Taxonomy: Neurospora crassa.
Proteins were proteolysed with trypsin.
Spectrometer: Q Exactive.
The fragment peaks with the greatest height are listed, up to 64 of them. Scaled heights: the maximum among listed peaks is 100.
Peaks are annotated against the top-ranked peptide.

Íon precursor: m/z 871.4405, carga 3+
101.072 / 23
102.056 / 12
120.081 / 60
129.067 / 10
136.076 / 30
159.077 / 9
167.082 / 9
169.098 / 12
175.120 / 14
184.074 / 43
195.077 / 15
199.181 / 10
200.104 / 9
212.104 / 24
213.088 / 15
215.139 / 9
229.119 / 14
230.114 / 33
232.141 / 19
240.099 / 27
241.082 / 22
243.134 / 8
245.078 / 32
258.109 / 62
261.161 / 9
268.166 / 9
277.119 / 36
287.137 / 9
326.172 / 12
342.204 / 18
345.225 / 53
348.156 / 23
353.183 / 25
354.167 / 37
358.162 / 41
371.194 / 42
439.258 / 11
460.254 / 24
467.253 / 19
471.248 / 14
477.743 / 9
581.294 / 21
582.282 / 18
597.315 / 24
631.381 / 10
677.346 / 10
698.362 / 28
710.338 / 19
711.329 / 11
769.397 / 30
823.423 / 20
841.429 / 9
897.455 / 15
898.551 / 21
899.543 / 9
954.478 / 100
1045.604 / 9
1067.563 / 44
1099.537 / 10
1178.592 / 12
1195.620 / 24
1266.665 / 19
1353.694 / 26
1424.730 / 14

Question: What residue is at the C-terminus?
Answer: Arginine, written R.

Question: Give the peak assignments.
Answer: 175.12 y1 | 232.14 y2 | 345.23 y3 | 460.25 y4 | 597.32 y5 | 698.36 y6 | 769.40 y7 | 897.46 y8 | 954.48 y9 | 477.74 y9++ | 1067.56 y10 | 1195.62 y11 | 1266.67 y12 | 1353.69 y13 | 677.35 y13++ | 1424.73 y14 | 258.11 b2 | 371.19 b3 | 841.43 b7 | 1178.59 y11-NH3 | 240.10 b2-H2O | 241.08 b2-NH3 | 353.18 b3-H2O | 354.17 b3-NH3 | 467.25 b4-NH3 | 581.29 b5-H2O | 582.28 b5-NH3 | 710.34 b6-H2O | 711.33 b6-NH3 | 823.42 b7-H2O | 1099.54 b9-H2O | 101.07 a1 | 230.11 a2 | 159.08 internal AS | 200.10 internal AQ | 215.14 internal EL-CO | 229.12 internal LD | 243.13 internal EL | 245.08 internal DE | 261.16 internal IF | 277.12 internal FE | 287.14 internal SAQ | 342.20 internal LLD | 348.16 internal FEA | 358.16 internal LDE | 471.25 internal ELLD | 102.06 imm. E | 120.08 imm. F

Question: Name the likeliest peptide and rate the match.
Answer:
1) QELLDEIFEAASAQLGQATHDLGR (99%)

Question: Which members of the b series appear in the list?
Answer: b2, b3 and b7.

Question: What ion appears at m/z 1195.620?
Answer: The ion y11 gives the peak at m/z 1195.620; it corresponds to the last 11 residues (QLGQATHDLGR), charge 1+.

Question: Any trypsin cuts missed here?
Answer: No missed cleavages.

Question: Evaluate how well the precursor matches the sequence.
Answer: Calculated m/z 871.4365 implies an error of +4.5 ppm.